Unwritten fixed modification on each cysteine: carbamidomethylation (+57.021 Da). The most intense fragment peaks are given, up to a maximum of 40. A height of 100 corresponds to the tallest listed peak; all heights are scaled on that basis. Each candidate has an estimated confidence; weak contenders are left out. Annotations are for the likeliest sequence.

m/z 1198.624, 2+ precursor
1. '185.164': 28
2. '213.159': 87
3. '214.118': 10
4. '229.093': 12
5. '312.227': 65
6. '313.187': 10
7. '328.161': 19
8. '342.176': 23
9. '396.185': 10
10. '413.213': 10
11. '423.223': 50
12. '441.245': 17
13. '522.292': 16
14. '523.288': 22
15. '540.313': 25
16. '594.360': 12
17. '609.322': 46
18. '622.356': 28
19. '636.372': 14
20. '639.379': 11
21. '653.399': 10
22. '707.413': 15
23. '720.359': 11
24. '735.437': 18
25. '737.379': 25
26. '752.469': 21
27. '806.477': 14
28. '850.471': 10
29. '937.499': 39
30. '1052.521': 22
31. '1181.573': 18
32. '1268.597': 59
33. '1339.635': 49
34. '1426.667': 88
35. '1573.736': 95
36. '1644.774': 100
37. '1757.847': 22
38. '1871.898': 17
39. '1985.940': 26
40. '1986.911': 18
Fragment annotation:
1644.774,y15
1573.736,y14
1426.667,y13
213.159,b2
312.227,b3
1268.597,y11
423.223,y3
1339.635,y12
609.322,y5
937.499,y8
622.356,b6-17
185.164,a2
1985.940,y18
737.379,y6
342.176,int. NNL
1052.521,y9
1757.847,y16
752.469,b7
328.161,int. VNN
735.437,b7-17
1181.573,y10
1871.898,y17
441.245,int. VNNL
522.292,y4
806.477,b8-17
229.093,int. NN
639.379,b6
720.359,y6-17
850.471,y7
313.187,int. VVN
214.118,int. VN
413.213,int. NNLA
Candidates:
1. VLVVNNLAFSASEDSLQSVFEK [0.99]
PTMs: none
Theoretical neutral mass: 2395.2271 Da
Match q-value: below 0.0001
Protein: Nucleolin (ncl, F1R6L6)
Position in protein: 466-487
Species: Danio rerio
Neutral mass: 2395.233 Da

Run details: The sample originates from Danio rerio. Enzymatic digestion was performed using trypsin. MS instrument: Q Exactive.